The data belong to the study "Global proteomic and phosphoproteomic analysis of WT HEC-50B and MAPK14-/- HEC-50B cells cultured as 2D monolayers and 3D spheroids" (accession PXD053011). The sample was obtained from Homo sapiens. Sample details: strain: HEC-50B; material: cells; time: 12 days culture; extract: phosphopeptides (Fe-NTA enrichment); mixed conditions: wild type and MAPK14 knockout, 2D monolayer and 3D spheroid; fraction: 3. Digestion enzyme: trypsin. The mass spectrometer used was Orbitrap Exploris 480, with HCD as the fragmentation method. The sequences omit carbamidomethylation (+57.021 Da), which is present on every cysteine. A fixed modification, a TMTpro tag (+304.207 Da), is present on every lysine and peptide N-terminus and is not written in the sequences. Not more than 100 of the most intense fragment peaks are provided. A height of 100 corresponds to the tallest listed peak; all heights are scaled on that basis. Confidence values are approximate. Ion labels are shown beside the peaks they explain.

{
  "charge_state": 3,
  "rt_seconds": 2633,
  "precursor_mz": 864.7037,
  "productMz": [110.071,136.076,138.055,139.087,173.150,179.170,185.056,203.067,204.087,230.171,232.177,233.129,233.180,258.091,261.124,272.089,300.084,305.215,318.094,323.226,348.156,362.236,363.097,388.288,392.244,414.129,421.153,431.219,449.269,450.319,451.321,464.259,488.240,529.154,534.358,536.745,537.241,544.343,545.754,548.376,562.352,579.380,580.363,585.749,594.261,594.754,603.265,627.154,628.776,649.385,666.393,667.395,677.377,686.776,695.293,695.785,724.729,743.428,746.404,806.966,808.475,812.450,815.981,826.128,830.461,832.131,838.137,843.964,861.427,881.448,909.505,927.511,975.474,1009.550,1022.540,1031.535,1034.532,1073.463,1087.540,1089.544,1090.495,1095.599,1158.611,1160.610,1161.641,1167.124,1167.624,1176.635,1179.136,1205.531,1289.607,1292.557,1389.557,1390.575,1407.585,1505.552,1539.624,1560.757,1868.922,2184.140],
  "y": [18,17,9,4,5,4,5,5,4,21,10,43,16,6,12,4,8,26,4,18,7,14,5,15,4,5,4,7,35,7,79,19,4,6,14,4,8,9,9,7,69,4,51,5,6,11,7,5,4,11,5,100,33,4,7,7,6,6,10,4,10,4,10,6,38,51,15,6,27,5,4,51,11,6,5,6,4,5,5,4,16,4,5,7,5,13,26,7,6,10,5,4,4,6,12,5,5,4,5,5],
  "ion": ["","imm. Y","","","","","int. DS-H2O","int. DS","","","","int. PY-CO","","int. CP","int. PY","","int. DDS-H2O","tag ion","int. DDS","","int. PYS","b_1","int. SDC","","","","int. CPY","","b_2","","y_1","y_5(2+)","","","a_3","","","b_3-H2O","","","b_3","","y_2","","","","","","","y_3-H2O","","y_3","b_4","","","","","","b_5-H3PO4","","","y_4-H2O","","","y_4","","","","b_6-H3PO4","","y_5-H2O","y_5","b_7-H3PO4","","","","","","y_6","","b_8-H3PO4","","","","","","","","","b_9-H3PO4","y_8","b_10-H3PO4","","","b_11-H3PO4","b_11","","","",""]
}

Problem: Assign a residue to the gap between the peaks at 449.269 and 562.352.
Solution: Gap: 113.083 | Match: leucine or isoleucine (L/I) | Residue mass: 113.084

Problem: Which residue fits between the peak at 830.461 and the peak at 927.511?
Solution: Subtraction gives 97.050, which matches the residue mass of proline (P) (97.053).

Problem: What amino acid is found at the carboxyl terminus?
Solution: Lysine (K).

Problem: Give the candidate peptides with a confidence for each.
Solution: GSLDS[Phospho]DNDDSDCPYSEK, very strong, 99%

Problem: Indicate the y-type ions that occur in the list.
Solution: y1, y2, y3, y4, y5, y6 and y8.

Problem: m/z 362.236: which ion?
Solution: Assignment for m/z 362.236: b_1, i.e. the first residue (G), charge 1+.

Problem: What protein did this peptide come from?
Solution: Electrogenic sodium bicarbonate cotransporter 1 (SLC4A4, Q9Y6R1), residues 1025 to 1041.